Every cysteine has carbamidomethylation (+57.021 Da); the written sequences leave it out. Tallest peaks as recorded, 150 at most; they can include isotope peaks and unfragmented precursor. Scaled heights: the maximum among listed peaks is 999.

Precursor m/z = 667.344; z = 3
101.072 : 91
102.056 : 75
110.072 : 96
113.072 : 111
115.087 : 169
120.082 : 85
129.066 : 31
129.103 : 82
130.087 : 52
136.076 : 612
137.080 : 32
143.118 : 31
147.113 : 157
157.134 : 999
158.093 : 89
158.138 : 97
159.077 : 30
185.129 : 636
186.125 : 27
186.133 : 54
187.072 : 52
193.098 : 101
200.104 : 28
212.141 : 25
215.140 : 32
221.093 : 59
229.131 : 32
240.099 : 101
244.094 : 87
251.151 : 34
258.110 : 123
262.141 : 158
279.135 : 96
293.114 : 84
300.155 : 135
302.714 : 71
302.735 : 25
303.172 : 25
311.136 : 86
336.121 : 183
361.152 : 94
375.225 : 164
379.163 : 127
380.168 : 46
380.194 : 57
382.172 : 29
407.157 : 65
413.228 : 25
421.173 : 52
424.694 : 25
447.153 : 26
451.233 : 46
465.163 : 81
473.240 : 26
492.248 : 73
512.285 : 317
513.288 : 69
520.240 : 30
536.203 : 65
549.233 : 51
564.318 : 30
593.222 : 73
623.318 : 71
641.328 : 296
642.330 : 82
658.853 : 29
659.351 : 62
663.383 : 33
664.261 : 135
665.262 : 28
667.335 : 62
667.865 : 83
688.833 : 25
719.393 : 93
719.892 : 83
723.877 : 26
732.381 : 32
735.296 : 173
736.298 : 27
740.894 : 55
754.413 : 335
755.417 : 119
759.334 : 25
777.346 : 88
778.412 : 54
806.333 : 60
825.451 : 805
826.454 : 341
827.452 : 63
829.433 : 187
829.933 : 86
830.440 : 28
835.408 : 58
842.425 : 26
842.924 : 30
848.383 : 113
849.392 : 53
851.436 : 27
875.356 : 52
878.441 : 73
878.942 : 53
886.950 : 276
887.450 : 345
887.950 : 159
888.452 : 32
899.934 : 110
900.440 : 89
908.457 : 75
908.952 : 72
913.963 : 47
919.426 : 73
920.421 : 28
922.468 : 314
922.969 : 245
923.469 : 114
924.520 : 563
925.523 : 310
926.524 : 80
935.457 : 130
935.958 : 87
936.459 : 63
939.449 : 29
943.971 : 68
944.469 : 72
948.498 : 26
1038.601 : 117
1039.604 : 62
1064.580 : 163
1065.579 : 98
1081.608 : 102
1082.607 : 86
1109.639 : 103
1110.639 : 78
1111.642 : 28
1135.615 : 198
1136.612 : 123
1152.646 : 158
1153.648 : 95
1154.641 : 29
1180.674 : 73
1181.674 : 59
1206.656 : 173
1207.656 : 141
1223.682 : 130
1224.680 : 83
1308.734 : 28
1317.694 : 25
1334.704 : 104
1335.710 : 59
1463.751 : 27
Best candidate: IADGYEQAAR[+0.9840]VAIEHLDK (very strong)
PTMs: citrullination on R10; Chemical formula: C87H138N24O30; Theoretical neutral mass: 1999.0011 Da; Share of listed intensity explained: 69%; Backbone bonds with an ion: 15 of 17; Organism: Homo sapiens; Observed mass: 1999.010 Da
Labelled peaks:
m/z 101.072: Imm-Q
m/z 102.056: Imm-E
m/z 110.072: Imm-H
m/z 129.103: y1-H2O+
m/z 130.087: y1-NH3+
m/z 136.076: Imm-Y
m/z 137.080: Imm-Y 13C
m/z 147.113: y1+
m/z 157.134: a2+
m/z 158.138: a2+ 13C
m/z 159.077: int. AD-CO
m/z 185.129: b2+
m/z 186.133: b2+ 13C
m/z 187.072: int. AD
m/z 193.098: int. GY-CO
m/z 200.104: int. QA
m/z 221.093: int. GY
m/z 229.131: int. AR[+0.9840]
m/z 240.099: int. EQ-H2O
m/z 244.094: int. ADG
m/z 251.151: int. HL
m/z 258.110: int. EQ
m/z 262.141: y2+
m/z 293.114: int. YE
m/z 300.155: b3+
m/z 336.121: int. DGY
m/z 375.225: y3+
m/z 380.194: int. IEH
m/z 407.157: int. ADGY
m/z 413.228: y7++
m/z 421.173: int. YEQ
m/z 451.233: int. AIEH
m/z 465.163: int. DGYE
m/z 492.248: a5+
m/z 512.285: y4+
m/z 513.288: y4+ 13C
m/z 520.240: b5+
m/z 623.318: y5-H2O+
m/z 641.328: y5+
m/z 642.330: y5+ 13C
m/z 732.381: y13-NH3++
m/z 740.894: y13++
m/z 754.413: y6+
m/z 755.417: y6+ 13C
m/z 759.334: b7-H2O+
m/z 777.346: b7+
m/z 825.451: y7+
m/z 826.454: y7+ 13C
m/z 827.452: y7+ 13C2
m/z 842.425: y15-NH3++
m/z 842.924: y15-NH3++ 13C
m/z 848.383: b8+
m/z 849.392: b8+ 13C
m/z 899.934: y16-NH3++
m/z 900.440: y16-NH3++ 13C
m/z 908.457: y16++
m/z 908.952: y16++ 13C
m/z 919.426: b9+
m/z 920.421: b9+ 13C
m/z 924.520: y8+
m/z 925.523: y8+ 13C
m/z 926.524: y8+ 13C2
m/z 935.457: y17-NH3++
m/z 935.958: y17-NH3++ 13C
m/z 936.459: y17-NH3++ 13C2
m/z 943.971: y17++
m/z 944.469: y17++ 13C
m/z 1064.580: y9-NH3+
m/z 1065.579: y9-NH3+ 13C
m/z 1081.608: y9+
m/z 1082.607: y9+ 13C
m/z 1135.615: y10-NH3+
m/z 1136.612: y10-NH3+ 13C
m/z 1152.646: y10+
m/z 1153.648: y10+ 13C
m/z 1154.641: y10+ 13C2
m/z 1206.656: y11-NH3+
m/z 1207.656: y11-NH3+ 13C
m/z 1223.682: y11+
m/z 1224.680: y11+ 13C
m/z 1334.704: y12-NH3+
m/z 1335.710: y12-NH3+ 13C
m/z 1463.751: y13-NH3+

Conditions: Source species: Homo sapiens. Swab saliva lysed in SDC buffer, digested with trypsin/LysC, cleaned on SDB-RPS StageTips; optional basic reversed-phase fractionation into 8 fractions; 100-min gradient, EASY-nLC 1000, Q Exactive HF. Conditions of this sample: material: saliva; clinical group: healthy; fraction: 4. Digestion protease: trypsin. Peptides were fragmented with HCD.